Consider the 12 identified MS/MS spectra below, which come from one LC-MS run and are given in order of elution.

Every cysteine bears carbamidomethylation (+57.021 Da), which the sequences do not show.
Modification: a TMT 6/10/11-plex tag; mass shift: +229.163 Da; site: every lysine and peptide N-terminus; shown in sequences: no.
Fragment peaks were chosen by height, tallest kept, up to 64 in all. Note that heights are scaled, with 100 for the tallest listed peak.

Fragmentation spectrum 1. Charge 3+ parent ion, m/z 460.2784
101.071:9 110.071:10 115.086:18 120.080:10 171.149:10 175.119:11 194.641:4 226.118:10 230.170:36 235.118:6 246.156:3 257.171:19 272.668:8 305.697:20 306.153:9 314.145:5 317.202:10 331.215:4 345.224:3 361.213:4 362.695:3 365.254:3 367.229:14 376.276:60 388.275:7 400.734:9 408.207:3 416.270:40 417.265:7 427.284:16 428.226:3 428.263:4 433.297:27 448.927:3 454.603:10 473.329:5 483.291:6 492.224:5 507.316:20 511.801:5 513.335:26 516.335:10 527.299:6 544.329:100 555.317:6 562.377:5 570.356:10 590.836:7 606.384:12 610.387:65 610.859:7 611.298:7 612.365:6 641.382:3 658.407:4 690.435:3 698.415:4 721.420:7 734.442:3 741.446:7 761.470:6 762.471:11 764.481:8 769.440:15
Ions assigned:
376.28 → y1 +K
513.34 → y2 +H
257.17 → y2^2
610.39 → y3 +P
305.70 → y3^2
317.20 → b1 +S
416.27 → b2 +V
544.33 → b3 +Q
641.38 → b4 +P
769.44 → b5 +Q
721.42 → y4-NH3
361.21 → y4-NH3^2
527.30 → b3-NH3
388.28 → a2
516.34 → a3
741.45 → a5
454.60 → p-NH3^3
226.12 → int(QP)
235.12 → int(PH)
101.07 → imm Q
110.07 → imm H
230.17 → tag ion
Rank 1: SVQPQPHK
Estimated confidence: confident, 99%
Modified residues: only the fixed ones | Elemental formula: C56[13C]8H105N15[15N]2O16 | Neutral mass: 1377.813 Da

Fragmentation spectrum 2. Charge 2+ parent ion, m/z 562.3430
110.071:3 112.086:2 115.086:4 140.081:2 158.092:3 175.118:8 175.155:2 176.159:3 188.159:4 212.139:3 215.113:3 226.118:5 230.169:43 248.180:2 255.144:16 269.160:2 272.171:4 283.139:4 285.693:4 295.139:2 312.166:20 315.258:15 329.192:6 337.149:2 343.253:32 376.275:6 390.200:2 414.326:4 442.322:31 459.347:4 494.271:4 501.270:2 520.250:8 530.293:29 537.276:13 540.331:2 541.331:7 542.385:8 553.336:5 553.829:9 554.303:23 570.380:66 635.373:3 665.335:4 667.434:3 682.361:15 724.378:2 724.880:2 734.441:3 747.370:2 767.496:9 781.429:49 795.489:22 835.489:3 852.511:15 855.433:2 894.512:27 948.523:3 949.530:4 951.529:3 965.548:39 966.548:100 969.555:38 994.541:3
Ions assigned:
175.12 → y1 +R
272.17 → y2 +P
329.19 → y3 +G
554.30 → y5 +PQ
682.36 → y6 +Q
781.43 → y7 +V
343.25 → b1 +L
442.32 → b2 +V
570.38 → b3 +Q
667.43 → b4 +P
795.49 → b5 +Q
852.51 → b6 +G
158.09 → y1-NH3
255.14 → y2-NH3
312.17 → y3-NH3
537.28 → y5-NH3
665.34 → y6-NH3
835.49 → b6-NH3
315.26 → a1
414.33 → a2
542.39 → a3
767.50 → a5
553.34 → p-H2O^2
553.83 → p-NH3^2
226.12 → int(QP)
283.14 → int(PQG)
112.09 → imm R-NH3
230.17 → tag ion
Rank 1: LVQPQGPR
Estimated confidence: confident, 99%
Modified residues: only the fixed ones | Elemental formula: C47[13C]4H87N14[15N]O13 | Neutral mass: 1122.671 Da

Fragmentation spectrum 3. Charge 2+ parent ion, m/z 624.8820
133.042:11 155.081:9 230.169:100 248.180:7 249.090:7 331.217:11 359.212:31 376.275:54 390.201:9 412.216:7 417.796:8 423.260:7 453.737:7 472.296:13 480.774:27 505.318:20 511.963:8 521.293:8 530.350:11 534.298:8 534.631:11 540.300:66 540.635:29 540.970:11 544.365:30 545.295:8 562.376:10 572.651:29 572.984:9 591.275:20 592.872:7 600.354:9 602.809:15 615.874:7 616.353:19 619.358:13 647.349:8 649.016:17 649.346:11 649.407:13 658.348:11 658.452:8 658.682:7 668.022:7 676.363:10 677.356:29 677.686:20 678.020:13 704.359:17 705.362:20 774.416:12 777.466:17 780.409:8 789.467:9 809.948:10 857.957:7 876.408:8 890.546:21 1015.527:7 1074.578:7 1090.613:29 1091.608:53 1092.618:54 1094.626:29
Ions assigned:
376.28 → y1 +K
562.38 → y3 +SV
649.41 → y4 +S
777.47 → y5 +Q
890.55 → y6 +I
359.21 → b1 +E
472.30 → b2 +I
600.35 → b3 +Q
774.42 → b5 +SS
544.37 → y3-H2O
331.22 → a1
615.87 → p-H2O^2
230.17 → tag ion
Rank 1: EIQSSVK
Estimated confidence: confident, 99%
Modified residues: only the fixed ones | Elemental formula: C49[13C]8H99N11[15N]2O17 | Neutral mass: 1247.749 Da

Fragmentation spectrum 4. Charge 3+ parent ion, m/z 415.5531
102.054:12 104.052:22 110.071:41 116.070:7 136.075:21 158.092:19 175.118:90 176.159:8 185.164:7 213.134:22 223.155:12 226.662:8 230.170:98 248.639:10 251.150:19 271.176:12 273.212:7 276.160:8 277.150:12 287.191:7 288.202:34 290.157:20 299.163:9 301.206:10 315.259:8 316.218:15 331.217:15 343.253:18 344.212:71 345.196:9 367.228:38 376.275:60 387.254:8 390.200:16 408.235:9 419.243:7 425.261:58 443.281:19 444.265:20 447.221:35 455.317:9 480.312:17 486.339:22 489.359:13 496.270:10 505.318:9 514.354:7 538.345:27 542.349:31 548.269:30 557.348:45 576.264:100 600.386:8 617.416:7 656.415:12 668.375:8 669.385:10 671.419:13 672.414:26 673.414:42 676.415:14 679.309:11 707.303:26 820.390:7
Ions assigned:
175.12 → y1 +R
288.20 → y2 +I
425.26 → y3 +H
213.13 → y3^2
538.35 → y4 +L
669.39 → y5 +M
390.20 → b1 +C
447.22 → b2 +G
576.26 → b3 +E
707.30 → b4 +M
820.39 → b5 +L
158.09 → y1-NH3
271.18 → y2-NH3
408.24 → y3-NH3
548.27 → a3
679.31 → a4
102.05 → imm E
104.05 → imm M
110.07 → imm H
230.17 → tag ion
Rank 1: CGEMLHIR
Estimated confidence: confident, 99%
Modified residues: only the fixed ones | Elemental formula: C49[13C]4H90N15[15N]O14S2 | Neutral mass: 1243.637 Da

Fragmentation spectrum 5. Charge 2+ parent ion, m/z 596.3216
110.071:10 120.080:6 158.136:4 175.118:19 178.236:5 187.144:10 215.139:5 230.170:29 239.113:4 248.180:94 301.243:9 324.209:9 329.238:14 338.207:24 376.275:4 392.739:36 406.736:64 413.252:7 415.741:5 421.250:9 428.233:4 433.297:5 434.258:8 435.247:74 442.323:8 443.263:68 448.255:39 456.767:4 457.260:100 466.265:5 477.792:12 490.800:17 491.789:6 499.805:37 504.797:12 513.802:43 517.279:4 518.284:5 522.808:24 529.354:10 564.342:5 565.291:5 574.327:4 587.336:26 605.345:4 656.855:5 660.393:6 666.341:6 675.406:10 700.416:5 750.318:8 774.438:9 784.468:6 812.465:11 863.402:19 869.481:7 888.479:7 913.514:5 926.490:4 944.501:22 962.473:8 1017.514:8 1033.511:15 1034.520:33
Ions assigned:
175.12 → y1 +R
750.32 → y6
863.40 → y7 +I
329.24 → b1 +V
442.32 → b2 +I
529.35 → b3 +S
660.39 → b4 +M
774.44 → b5 +N
888.48 → b6 +N
1017.51 → b7 +E
301.24 → a1
230.17 → tag ion
Rank 1: VISMNNER
Estimated confidence: probable, 90%
Modified residues: only the fixed ones | Elemental formula: C46[13C]4H87N14[15N]O16S | Neutral mass: 1190.629 Da

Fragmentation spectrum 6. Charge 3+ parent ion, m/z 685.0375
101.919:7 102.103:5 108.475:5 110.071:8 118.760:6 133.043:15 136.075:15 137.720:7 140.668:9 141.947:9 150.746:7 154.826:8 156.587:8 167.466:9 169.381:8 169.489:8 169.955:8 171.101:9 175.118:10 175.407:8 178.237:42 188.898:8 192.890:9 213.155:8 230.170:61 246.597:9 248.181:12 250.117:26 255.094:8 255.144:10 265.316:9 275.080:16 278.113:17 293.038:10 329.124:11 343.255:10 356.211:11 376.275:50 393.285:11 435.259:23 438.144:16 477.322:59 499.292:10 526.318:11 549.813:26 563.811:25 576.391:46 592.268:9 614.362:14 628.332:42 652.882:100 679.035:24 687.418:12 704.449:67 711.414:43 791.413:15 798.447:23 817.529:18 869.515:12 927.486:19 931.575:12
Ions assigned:
175.12 → y1 +R
614.36 → y6
711.41 → y7 +P
356.21 → y7^2
798.45 → y8 +S
927.49 → y9 +E
869.52 → b8
435.26 → b8^2
499.29 → b10^2 +AG
563.81 → b11^2 +E
628.33 → b12^2 +E
791.41 → b16^2
255.14 → y2-NH3
679.04 → p-H2O^3
230.17 → tag ion
Rank 1: RGLGAGAGAGEESPAASLPR
Estimated confidence: probable, 90%
Modified residues: only the fixed ones | Elemental formula: C83[13C]4H146N27[15N]O29 | Neutral mass: 2052.091 Da

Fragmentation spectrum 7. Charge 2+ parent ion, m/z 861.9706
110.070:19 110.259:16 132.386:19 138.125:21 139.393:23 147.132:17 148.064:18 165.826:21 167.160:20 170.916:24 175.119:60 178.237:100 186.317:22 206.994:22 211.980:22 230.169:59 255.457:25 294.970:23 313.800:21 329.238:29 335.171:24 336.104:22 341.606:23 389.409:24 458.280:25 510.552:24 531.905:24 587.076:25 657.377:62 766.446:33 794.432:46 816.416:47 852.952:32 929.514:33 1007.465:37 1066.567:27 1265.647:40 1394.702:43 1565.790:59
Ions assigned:
175.12 → y1 +R
816.42 → y8
929.51 → y9 +I
1066.57 → y10 +H
1265.65 → y12 +AQ
1394.70 → y13 +E
329.24 → b1 +V
458.28 → b2 +E
657.38 → b4 +AQ
794.43 → b5 +H
852.95 → p-H2O^2
110.07 → imm H
230.17 → tag ion
Rank 1: VEAQHILASAPSDR
Estimated confidence: probable, 90%
Modified residues: only the fixed ones | Elemental formula: C71[13C]4H124N21[15N]O24 | Neutral mass: 1721.927 Da

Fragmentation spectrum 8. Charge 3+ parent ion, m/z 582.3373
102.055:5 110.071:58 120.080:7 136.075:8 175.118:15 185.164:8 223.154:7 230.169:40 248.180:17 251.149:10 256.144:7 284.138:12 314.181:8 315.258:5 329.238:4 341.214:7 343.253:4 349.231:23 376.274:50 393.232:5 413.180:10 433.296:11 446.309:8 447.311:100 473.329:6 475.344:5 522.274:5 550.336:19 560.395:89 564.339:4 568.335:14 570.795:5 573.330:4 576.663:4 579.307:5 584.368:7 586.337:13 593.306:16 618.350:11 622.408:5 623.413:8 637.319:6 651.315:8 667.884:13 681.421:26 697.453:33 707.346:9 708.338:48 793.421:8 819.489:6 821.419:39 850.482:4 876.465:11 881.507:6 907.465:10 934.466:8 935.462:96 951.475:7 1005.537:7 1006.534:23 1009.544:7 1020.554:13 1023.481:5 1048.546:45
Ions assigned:
376.27 → y1 +K
447.31 → y2 +A
560.40 → y3 +L
697.45 → y4 +H
349.23 → y4^2
393.23 → b1 +Y
522.27 → b2 +E
651.32 → b3 +E
708.34 → b4 +G
821.42 → b5 +I
935.46 → b6 +N
1048.55 → b7 +I
593.31 → b8^2 +H
667.88 → y10-H2O^2
793.42 → a5
907.47 → a6
1020.55 → a7
576.66 → p-NH3^3
223.15 → int(IH-CO)
251.15 → int(IH)
341.21 → int(INI)
102.06 → imm E
110.07 → imm H
136.08 → imm Y
230.17 → tag ion
Rank 1: YEEGINIHLAK
Estimated confidence: confident, 99%
Modified residues: only the fixed ones | Elemental formula: C74[13C]8H131N17[15N]2O22 | Neutral mass: 1743.990 Da

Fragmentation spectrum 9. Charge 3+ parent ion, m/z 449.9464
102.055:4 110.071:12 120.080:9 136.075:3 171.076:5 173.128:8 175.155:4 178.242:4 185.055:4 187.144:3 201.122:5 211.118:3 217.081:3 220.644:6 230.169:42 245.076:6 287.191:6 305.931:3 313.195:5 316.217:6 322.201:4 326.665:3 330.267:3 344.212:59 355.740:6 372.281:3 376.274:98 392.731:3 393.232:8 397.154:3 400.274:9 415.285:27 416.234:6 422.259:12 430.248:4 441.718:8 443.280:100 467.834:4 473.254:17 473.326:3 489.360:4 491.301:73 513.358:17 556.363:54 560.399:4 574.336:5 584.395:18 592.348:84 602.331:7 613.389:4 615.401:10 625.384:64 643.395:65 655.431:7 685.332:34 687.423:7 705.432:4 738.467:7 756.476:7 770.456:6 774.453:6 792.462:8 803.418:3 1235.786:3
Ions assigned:
376.27 → y1 +K
491.30 → y2 +D
592.35 → y3 +T
705.43 → y4 +L
792.46 → y5 +S
344.21 → b1 +N
443.28 → b2 +V
556.36 → b3 +L
643.40 → b4 +S
756.48 → b5 +L
574.34 → y3-H2O
687.42 → y4-H2O
774.45 → y5-H2O
625.38 → b4-H2O
738.47 → b5-H2O
316.22 → a1
415.29 → a2
615.40 → a4
173.13 → int(LS-CO)
201.12 → int(LS)
217.08 → int(TD)
230.17 → tag ion
Rank 1: NVLSLTDK
Estimated confidence: confident, 99%
Modified residues: only the fixed ones | Elemental formula: C54[13C]8H108N12[15N]2O18 | Neutral mass: 1346.817 Da

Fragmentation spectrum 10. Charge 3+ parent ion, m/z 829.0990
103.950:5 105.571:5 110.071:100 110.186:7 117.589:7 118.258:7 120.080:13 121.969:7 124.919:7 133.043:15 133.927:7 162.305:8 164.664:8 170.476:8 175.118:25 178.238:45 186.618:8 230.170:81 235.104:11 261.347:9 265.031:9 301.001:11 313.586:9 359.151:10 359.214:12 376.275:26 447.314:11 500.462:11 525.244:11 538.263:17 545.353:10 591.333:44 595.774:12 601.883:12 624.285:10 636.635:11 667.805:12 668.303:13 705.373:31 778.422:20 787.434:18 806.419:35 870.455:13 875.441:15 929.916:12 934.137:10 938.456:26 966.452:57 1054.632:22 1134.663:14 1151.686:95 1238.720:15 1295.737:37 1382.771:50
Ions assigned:
175.12 → y1 +R
1054.63 → y10
1151.69 → y11 +P
1238.72 → y12 +S
1295.74 → y13 +G
1382.77 → y14 +S
591.33 → b3 +VFD
705.37 → b4 +N
806.42 → b5 +T
966.45 → b6 +C
595.77 → b8^2 +HS
624.29 → b9^2 +G
667.81 → b10^2 +S
929.92 → b16^2
1134.66 → y11-NH3
778.42 → a5
938.46 → a6
110.07 → imm H
120.08 → imm F
133.04 → imm C(cam)
230.17 → tag ion
668.30 → b10^2 13C
Rank 1: VFDNTCHSGSPGGNQALLLLR
Estimated confidence: confident, 99%
Modified residues: only the fixed ones | Elemental formula: C104[13C]4H174N31[15N]O33S | Neutral mass: 2484.275 Da

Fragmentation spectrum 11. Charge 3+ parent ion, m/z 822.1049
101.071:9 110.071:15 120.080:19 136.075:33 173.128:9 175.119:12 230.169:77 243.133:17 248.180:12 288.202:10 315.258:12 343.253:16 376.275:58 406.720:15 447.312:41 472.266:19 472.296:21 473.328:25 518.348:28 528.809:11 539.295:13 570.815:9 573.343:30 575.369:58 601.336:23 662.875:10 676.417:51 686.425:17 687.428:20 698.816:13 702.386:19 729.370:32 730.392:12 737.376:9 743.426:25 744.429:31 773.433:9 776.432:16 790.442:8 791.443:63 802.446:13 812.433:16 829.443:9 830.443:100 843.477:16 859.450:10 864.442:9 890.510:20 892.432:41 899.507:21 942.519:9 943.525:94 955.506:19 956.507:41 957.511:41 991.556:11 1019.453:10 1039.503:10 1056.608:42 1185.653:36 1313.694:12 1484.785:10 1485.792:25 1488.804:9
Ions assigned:
376.28 → y1 +K
447.31 → y2 +A
518.35 → y3 +A
575.37 → y4 +G
676.42 → y5 +T
791.44 → y6 +D
890.51 → y7 +V
991.56 → y8 +T
472.30 → b2 +EL
601.34 → b3 +E
702.39 → b4 +T
830.44 → b5 +Q
943.53 → b6 +L
1056.61 → b7 +L
1185.65 → b8 +E
773.43 → y6-H2O
812.43 → b5-H2O
573.34 → a3
802.45 → a5
243.13 → int(LE)
101.07 → imm Q
230.17 → tag ion
Rank 1: ELETQLLEQCTVDTGAAK
Estimated confidence: probable, 95%
Modified residues: only the fixed ones | Elemental formula: C99[13C]8H180N24[15N]2O37S | Neutral mass: 2463.293 Da

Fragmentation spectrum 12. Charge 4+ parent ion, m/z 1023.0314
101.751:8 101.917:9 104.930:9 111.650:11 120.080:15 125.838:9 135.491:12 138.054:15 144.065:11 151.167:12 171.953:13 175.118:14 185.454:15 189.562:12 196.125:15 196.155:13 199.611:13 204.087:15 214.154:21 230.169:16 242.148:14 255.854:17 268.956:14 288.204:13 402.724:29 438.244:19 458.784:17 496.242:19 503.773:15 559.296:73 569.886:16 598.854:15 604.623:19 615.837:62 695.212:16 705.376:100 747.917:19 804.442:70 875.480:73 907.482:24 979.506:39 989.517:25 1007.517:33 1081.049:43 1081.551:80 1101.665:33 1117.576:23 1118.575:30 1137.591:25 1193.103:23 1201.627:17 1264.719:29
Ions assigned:
175.12 → y1 +R
1101.67 → y7
1264.72 → y8 +Y
747.92 → y10^2 +TE
1007.52 → y16^2
1081.05 → y17^2 +F
1137.59 → y18^2 +I
1201.63 → y19^2 +Q
705.38 → b5
804.44 → b6 +V
875.48 → b7 +A
989.52 → b8 +N
1117.58 → b9 +Q
1193.10 → y19-NH3^2
214.15 → int(QL-CO)
242.15 → int(QL)
120.08 → imm F
230.17 → tag ion
1081.55 → y17^2 13C
1118.58 → b9 13C
Rank 1: AFAADVANQLATDAVQIFGGSGFNTEYPVEKLMR
Estimated confidence: probable, 90%
Modified residues: only the fixed ones | Elemental formula: C178[13C]8H288N44[15N]2O55S | Neutral mass: 4088.096 Da

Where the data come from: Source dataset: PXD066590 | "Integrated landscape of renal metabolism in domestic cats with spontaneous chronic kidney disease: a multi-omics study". The sample under study is from Felis catus. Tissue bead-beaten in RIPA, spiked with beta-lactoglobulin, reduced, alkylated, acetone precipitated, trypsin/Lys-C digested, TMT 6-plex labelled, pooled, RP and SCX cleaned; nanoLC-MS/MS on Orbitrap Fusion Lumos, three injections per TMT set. Sample details: material: kidney cortex. The protein sample was treated with trypsin for digestion. Instrument used: Orbitrap Fusion Lumos.